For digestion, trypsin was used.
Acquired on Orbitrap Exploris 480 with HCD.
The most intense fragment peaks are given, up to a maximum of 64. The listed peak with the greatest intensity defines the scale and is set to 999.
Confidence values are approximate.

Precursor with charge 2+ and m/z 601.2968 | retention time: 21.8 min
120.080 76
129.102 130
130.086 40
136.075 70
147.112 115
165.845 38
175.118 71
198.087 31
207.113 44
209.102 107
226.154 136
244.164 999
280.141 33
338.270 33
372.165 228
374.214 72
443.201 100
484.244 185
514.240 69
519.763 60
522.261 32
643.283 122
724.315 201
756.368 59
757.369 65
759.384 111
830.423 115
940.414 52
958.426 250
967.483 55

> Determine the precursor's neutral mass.
It comes to 1200.579 Da, via (m/z − 1.00728) × 2.

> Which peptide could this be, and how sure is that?
YAHAAEISDPK, 0.99

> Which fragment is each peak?
129.102 = y1-H2O, 130.086 = y1-NH3, 136.075 = immonium Y, 147.112 = y1, 207.113 = a2, 209.102 = int(AH), 226.154 = y2-H2O, 244.164 = y2, 280.141 = int(AHA), 372.165 = b3, 443.201 = b4, 484.244 = y9^2, 514.240 = b5, 519.763 = y10^2, 643.283 = b6, 756.368 = b7, 759.384 = y7, 830.423 = y8, 940.414 = b9-H2O, 958.426 = b9, 967.483 = y9

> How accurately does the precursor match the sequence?
The error is +1.3 ppm, given a calculated m/z of 601.2960.